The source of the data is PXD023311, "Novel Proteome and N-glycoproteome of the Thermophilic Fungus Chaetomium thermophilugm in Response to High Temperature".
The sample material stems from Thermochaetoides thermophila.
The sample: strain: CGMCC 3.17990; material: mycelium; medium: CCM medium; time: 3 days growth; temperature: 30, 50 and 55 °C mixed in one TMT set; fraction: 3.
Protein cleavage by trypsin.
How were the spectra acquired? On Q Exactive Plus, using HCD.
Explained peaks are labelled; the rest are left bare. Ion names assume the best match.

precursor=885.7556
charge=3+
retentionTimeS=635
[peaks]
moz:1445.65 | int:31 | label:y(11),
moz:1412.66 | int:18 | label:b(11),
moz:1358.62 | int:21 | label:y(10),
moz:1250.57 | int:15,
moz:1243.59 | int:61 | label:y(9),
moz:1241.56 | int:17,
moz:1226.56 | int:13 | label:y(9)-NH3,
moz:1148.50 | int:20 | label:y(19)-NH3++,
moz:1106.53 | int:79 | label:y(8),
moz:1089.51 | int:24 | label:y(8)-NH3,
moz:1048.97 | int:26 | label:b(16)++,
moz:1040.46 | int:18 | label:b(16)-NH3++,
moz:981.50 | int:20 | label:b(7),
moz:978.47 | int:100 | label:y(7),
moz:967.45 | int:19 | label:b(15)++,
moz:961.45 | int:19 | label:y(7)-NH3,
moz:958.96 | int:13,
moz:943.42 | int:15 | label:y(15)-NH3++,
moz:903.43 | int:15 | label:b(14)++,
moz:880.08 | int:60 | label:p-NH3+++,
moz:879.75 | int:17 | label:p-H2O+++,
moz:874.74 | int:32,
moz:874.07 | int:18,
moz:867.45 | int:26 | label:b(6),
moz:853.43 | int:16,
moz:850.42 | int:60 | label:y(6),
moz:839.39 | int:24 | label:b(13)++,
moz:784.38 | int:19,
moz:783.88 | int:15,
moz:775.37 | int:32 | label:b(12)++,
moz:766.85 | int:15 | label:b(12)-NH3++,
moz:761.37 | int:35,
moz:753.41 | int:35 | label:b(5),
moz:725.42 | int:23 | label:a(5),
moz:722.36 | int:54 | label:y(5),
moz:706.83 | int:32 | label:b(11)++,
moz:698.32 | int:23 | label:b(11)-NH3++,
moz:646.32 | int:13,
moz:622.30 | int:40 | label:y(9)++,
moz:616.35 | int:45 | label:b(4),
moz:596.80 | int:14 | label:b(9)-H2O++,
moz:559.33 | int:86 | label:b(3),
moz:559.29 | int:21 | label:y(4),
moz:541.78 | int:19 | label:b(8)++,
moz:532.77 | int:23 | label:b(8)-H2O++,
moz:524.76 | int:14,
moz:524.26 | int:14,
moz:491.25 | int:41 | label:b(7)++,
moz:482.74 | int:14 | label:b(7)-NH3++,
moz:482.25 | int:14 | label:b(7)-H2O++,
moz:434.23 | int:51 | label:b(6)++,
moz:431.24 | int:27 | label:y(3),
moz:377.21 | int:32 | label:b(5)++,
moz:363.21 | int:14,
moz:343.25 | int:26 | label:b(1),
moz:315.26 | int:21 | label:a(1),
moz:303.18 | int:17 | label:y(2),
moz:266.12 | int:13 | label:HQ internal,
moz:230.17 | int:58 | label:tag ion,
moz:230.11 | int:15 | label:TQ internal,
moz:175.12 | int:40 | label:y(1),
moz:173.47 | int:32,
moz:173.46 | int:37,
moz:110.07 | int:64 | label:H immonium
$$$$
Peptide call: (+229.16)-ITDGHNNTQSDHQQQYQQQR - 99%
Formula: C105[13C]4H168N37[15N]O40 | Precursor error: +2.5 ppm | Matched intensity: 84% | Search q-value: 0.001 | Source protein: F-box domain-containing protein (CTHT_0006740, G0RYH8) | Protein positions: 88-107 | Species: Chaetomium thermophilum | Order not fixed by the main ion series: T2-D3